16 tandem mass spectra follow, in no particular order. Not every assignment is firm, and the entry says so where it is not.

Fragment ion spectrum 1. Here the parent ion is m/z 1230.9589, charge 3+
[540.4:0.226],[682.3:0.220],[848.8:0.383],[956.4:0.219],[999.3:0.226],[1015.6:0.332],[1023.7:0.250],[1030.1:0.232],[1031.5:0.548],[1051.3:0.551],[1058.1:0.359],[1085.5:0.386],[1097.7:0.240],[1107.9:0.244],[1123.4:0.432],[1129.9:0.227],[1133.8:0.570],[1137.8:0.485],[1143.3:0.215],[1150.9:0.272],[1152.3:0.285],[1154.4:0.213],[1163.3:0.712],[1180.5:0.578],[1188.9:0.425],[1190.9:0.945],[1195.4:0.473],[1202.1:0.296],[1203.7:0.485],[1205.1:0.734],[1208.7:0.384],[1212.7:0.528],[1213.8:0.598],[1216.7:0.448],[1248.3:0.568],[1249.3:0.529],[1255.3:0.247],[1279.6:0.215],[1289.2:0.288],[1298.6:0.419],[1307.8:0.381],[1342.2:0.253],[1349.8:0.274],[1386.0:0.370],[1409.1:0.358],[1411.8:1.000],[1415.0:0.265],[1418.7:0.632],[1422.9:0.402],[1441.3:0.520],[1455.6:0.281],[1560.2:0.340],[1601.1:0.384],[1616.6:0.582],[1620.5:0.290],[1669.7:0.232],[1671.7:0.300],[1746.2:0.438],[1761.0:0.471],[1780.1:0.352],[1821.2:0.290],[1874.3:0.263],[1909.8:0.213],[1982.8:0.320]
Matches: no reliable match

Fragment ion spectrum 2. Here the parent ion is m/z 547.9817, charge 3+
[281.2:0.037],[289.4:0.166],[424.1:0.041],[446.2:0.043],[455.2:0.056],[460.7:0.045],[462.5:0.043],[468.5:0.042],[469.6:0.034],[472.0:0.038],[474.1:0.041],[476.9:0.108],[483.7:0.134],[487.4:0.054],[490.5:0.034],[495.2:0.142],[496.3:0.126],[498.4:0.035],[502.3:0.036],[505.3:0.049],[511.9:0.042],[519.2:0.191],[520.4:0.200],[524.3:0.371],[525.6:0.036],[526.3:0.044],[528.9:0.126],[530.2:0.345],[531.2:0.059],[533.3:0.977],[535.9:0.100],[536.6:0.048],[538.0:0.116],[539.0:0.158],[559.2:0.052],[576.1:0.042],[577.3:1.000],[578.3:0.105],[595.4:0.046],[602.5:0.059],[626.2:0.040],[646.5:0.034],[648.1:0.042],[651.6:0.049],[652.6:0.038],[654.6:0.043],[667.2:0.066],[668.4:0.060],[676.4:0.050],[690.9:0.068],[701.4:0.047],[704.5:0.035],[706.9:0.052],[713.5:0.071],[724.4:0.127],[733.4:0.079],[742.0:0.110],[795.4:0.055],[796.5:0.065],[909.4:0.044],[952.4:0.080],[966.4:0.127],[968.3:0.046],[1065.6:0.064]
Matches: unassigned

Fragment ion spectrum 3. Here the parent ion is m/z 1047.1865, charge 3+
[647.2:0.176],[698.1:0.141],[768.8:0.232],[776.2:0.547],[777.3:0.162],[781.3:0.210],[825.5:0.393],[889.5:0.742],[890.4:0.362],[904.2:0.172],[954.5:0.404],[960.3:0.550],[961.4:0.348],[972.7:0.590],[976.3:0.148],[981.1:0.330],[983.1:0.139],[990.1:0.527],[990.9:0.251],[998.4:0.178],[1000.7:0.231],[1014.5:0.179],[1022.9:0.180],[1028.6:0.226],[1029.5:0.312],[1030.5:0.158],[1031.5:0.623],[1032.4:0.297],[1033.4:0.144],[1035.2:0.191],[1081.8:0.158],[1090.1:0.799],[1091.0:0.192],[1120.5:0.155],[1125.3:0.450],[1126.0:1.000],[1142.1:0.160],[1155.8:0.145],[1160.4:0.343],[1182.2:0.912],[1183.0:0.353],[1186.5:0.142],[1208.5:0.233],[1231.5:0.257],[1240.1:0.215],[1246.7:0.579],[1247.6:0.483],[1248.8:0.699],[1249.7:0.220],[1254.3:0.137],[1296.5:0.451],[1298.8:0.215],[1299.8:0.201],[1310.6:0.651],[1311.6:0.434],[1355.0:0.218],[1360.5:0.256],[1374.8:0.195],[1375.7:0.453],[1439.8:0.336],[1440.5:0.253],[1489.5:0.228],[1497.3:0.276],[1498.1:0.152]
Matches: no reliable match

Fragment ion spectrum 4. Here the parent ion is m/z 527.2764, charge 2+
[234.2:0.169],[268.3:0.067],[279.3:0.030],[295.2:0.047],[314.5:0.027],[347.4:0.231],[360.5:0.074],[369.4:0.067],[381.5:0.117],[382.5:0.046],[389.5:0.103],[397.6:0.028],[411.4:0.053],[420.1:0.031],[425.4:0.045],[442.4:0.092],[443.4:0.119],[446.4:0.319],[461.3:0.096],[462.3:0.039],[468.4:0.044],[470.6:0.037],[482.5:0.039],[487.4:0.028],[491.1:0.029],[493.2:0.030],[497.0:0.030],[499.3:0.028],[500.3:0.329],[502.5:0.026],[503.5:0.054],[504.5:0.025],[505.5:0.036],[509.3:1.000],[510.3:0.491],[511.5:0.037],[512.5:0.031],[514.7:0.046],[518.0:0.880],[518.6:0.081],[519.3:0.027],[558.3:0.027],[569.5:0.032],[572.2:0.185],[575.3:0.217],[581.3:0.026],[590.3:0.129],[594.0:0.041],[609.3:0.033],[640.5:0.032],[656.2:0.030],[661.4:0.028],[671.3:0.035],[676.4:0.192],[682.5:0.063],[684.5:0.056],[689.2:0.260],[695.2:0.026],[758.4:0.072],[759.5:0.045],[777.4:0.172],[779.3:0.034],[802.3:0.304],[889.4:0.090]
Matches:
  EFTTEVISK (0.99)
Fragment annotation: y2 (234.2), y3 (347.4), y7++ (389.5), y4 (446.4), b4-H2O (461.3), b4-H2O iso1 (462.3), precursor-H2O++ (518.0), y5-NH3 (558.3), y5 (575.3), b5-H2O (590.3), y6 (676.4), b6-H2O (689.2), y7 (777.4), b7-H2O (802.3), b8-H2O (889.4)

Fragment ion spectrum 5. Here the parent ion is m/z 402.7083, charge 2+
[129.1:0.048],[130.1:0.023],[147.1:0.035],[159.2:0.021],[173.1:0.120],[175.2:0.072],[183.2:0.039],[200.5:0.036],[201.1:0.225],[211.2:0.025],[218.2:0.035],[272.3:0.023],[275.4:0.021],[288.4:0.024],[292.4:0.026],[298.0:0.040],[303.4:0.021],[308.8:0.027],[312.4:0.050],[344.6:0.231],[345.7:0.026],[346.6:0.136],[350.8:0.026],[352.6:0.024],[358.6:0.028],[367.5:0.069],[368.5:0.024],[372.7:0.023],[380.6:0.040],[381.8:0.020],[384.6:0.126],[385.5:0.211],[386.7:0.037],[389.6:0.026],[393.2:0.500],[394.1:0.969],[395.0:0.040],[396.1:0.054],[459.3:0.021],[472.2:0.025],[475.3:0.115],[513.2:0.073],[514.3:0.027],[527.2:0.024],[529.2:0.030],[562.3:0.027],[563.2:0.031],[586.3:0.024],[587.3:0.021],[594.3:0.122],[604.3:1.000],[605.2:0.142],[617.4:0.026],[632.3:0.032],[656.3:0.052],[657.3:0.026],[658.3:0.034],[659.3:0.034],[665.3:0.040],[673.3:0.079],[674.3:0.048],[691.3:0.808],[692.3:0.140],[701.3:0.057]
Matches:
  ISEEQAK (0.95)
Fragment annotation: y1-H2O (129.1), y1 (147.1), a2 (173.1), b2 (201.1), y2 (218.2), y6++ (346.6), precursor-H2O++ (394.1), b4 (459.3), y4 (475.3), y5-H2O (586.3), y5 (604.3), y5 iso1 (605.2), b6 (658.3), y6-H2O (673.3), y6 (691.3), y6 iso1 (692.3)

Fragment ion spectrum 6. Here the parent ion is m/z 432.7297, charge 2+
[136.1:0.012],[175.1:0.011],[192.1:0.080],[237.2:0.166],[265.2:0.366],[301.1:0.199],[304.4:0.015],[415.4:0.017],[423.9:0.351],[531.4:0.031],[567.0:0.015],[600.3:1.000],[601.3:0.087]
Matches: unidentified

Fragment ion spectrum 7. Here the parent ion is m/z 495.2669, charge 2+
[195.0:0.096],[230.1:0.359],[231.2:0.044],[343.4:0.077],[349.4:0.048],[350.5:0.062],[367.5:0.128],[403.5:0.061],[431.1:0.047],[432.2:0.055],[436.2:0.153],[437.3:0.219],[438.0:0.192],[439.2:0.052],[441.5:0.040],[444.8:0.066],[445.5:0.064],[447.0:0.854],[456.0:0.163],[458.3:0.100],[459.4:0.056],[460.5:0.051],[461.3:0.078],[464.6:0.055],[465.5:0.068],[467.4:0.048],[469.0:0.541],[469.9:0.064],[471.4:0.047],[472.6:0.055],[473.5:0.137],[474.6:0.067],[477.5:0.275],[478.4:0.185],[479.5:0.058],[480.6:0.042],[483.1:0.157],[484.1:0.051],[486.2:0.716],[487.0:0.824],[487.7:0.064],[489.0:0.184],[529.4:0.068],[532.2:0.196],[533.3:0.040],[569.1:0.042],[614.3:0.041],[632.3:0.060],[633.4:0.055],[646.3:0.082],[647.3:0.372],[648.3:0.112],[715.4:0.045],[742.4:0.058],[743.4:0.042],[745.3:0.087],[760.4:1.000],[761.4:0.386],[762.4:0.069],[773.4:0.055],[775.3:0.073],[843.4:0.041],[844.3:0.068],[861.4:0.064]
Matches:
  TQLDEQKK (0.95)
Fragment annotation: b2 (230.1), y7++ (444.8), b4 (458.3), precursor-H2O++ (486.2), y4 (532.2), y4 iso1 (533.3), y5 (647.3), y5 iso1 (648.3), b6 (715.4), y6-H2O (742.4), y6 (760.4), y6 iso1 (761.4), b7 (843.4)

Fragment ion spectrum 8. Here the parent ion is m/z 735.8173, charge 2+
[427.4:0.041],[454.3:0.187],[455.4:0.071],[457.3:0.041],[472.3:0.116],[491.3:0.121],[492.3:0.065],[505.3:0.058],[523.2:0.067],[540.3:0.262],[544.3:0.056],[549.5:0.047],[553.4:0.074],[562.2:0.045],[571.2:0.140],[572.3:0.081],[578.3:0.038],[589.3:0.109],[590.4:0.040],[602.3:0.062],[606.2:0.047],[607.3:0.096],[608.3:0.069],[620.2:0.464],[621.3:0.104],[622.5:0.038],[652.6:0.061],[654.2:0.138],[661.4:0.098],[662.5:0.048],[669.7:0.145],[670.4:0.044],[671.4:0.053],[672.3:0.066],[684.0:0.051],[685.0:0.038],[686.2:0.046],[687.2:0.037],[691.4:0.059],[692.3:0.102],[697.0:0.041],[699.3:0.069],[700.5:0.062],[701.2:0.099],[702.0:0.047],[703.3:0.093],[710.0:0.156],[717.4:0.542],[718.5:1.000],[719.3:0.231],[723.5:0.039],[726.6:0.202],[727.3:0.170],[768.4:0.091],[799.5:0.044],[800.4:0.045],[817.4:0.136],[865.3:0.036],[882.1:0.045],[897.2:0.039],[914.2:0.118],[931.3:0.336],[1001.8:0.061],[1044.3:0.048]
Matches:
  C(mmts)EM(ox)NNDLDTIIK (0.65)
  other (0.35)
Fragment annotation: b4 (540.3), y5-H2O (571.2), y5 (589.3), y5 iso1 (590.4), b5 (654.2), y11++ (661.4), precursor-H2O++ (726.6), y7-H2O (799.5), y7-NH3 (800.4), y7 (817.4), b7 (882.1), y8 (931.3)

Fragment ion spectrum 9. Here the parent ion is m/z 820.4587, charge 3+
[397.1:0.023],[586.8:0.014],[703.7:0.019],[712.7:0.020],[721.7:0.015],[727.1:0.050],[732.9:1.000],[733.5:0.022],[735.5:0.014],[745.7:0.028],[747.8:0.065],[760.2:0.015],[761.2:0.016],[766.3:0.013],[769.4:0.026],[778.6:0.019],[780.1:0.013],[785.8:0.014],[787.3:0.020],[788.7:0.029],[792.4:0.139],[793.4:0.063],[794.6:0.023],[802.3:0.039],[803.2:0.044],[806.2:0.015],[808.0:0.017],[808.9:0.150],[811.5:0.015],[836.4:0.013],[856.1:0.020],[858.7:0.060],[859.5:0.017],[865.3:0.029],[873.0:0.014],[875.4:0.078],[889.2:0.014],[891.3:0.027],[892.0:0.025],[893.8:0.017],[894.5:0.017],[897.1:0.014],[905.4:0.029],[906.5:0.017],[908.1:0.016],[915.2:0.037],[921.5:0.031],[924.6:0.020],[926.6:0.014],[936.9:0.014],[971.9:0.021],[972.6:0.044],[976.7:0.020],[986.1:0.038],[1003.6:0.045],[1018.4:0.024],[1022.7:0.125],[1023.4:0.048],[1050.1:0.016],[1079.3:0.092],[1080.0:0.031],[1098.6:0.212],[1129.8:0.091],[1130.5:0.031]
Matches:
  NSTLTNILLSDLGVLIPPQEGHK (0.98)
Fragment annotation: y14++ (745.7), y7 (792.4), y7 iso1 (793.4), y16++ (858.7), y8 (905.4), y8 iso1 (906.5), y17++ (915.2), y9 (1018.4), y19++ (1022.7), y20++ (1079.3), y21++ (1129.8)

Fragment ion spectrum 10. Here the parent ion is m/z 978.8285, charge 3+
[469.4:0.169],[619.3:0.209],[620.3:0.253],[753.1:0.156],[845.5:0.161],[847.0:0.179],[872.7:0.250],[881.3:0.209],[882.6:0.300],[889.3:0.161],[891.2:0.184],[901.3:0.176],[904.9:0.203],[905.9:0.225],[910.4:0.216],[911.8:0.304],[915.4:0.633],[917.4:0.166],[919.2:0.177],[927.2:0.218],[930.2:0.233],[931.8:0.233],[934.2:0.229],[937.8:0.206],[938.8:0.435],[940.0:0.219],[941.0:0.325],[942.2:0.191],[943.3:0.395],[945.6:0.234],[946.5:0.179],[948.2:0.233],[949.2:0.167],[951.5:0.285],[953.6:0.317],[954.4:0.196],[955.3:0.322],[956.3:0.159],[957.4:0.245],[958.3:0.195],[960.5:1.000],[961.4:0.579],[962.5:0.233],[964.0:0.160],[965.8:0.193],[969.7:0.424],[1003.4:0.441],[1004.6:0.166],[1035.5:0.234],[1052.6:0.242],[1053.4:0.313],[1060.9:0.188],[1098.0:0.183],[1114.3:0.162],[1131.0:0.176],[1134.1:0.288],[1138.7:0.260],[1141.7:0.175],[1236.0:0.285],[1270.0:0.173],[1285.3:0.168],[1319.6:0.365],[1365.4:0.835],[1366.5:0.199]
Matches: no peptide assigned

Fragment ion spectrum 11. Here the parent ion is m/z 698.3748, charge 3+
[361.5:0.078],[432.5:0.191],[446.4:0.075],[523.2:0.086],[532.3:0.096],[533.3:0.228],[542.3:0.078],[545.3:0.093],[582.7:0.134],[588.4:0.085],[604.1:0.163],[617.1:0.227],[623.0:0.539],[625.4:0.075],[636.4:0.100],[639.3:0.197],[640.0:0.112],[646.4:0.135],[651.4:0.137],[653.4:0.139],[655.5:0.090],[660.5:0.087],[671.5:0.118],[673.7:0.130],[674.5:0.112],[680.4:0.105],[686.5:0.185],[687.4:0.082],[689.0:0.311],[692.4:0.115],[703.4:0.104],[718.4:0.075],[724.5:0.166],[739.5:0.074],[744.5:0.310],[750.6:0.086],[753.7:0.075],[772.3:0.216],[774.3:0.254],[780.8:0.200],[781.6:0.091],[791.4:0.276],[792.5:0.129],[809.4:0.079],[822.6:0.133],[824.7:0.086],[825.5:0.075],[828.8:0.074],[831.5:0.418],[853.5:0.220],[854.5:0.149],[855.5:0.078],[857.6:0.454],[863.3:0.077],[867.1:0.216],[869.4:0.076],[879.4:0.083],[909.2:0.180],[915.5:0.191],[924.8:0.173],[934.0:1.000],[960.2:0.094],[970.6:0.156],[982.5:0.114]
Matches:
  IIPIDDHMGITIAGLTADAR (0.98)
Fragment annotation: y5 (533.3), y11-H2O++ (542.3), b11++ (604.1), y18+++ (623.0), y6 (646.4), b12++ (660.5), y7 (703.4), b14++ (724.5), y8 (774.3), b16++ (831.5), b17++ (867.1), y9-H2O (869.4), b18++ (924.8), y18++ (934.0), b19++ (960.2)

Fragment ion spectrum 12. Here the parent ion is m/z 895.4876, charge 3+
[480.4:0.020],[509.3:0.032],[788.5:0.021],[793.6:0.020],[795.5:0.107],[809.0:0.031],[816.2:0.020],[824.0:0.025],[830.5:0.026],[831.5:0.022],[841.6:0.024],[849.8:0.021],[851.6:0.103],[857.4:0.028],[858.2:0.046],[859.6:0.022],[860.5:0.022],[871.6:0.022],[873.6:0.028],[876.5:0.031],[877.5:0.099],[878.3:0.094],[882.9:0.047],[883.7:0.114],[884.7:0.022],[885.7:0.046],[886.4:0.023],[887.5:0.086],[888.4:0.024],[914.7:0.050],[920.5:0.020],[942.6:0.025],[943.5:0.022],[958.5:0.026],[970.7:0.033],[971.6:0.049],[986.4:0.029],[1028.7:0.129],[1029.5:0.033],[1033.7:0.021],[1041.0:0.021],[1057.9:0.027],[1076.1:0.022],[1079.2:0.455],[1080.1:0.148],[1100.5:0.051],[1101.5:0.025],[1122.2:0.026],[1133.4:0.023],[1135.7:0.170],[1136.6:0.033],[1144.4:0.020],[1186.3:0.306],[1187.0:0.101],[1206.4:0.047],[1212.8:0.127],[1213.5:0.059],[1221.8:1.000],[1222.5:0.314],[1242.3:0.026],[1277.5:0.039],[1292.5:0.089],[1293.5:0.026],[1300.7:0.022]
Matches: none found

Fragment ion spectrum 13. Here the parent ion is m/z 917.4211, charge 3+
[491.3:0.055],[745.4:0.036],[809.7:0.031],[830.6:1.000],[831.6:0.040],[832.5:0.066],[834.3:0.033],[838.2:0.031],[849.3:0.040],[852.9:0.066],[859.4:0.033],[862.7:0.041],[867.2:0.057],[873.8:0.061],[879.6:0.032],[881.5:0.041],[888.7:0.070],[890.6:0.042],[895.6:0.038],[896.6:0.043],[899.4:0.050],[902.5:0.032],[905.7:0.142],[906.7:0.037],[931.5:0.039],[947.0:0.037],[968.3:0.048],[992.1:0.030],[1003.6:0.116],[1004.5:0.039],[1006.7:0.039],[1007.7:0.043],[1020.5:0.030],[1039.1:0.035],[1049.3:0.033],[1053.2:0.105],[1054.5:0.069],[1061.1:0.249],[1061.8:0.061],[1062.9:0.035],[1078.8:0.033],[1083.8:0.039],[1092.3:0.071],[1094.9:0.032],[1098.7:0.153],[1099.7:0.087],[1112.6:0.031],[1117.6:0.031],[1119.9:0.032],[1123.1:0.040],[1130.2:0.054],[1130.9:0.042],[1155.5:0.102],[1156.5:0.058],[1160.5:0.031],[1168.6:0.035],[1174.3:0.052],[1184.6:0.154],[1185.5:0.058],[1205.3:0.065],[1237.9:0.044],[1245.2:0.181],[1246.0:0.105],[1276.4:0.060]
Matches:
  LADYMC(mmts)DAYLAGDEEIVDLIQSTR (0.85)
  other (0.15)
Fragment annotation: y4 (491.3), y7 (832.5), y8 (931.5), y17++ (947.0), b9 (1092.3), y10-H2O (1155.5), y10-H2O iso1 (1156.5), b10 (1205.3), b11 (1276.4)

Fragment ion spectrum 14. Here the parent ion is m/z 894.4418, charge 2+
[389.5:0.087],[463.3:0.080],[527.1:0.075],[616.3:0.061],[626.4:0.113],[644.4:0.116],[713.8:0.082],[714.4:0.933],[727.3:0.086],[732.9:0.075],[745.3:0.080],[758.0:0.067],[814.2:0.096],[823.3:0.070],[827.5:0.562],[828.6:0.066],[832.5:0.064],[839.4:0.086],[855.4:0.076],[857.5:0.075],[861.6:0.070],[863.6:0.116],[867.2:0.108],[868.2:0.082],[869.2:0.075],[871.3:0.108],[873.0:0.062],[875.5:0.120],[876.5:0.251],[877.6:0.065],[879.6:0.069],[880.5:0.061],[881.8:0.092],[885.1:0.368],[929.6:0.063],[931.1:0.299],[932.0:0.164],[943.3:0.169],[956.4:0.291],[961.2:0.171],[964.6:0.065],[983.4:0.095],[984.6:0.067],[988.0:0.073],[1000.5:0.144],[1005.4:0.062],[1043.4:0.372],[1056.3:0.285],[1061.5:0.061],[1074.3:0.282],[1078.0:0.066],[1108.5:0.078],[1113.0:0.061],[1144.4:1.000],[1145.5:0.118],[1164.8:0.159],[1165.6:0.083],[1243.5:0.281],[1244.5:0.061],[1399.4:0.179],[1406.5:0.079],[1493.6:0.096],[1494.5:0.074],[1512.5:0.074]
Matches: none found

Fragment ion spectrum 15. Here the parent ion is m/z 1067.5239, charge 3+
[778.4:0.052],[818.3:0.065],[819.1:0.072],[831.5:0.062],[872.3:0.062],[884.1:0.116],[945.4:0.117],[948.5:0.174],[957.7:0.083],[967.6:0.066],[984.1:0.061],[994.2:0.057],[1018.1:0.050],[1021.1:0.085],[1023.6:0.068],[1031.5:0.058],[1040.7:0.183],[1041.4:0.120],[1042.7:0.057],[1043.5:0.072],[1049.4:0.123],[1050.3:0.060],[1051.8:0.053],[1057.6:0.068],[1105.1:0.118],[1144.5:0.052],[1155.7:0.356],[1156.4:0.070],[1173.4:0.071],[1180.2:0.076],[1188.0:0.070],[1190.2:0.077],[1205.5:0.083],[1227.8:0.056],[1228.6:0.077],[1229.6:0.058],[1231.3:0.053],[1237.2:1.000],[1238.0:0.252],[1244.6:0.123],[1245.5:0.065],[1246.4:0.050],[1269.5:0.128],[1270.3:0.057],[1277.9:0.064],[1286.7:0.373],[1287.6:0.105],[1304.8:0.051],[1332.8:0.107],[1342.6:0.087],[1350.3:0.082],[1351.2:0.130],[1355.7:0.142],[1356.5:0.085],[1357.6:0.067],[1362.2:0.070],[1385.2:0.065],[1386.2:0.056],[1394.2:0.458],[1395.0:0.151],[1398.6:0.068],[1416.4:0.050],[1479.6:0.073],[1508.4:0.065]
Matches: not identified

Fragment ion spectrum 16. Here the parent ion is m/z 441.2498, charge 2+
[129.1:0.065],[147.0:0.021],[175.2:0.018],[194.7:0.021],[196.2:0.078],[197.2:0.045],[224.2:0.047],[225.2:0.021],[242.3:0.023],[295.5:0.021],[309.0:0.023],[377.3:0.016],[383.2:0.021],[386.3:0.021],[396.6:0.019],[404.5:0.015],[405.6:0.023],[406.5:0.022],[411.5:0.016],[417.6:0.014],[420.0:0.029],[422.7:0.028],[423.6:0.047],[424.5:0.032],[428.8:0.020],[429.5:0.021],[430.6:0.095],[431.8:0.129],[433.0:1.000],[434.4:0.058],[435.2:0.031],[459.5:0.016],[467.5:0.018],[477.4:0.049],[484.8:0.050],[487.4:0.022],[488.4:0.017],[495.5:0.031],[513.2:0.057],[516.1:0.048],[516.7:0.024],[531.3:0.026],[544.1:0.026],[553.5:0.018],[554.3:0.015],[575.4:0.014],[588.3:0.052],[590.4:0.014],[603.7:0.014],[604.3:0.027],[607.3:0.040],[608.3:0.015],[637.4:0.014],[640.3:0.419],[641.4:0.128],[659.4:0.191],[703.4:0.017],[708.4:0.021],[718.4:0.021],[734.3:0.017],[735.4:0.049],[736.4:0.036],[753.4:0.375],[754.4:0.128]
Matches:
  KIYAMQK (0.90)
Fragment annotation: y1-H2O (129.1), y1 (147.0), b2-H2O (224.2), b2 (242.3), precursor-H2O++ (431.8), b5 (607.3), b5 iso1 (608.3), y5 (640.3), y5 iso1 (641.4), b6-NH3 (718.4), b6 (735.4), y6 (753.4), y6 iso1 (754.4)

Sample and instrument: The sample derives from Bemisia tabaci. Experimental condition: material: whole adult insects; medium: cotton seedlings. Proteolytic enzyme: trypsin. Instrument of acquisition: LTQ Orbitrap Velos. Expect fragment mass errors of up to 0.5 m/z.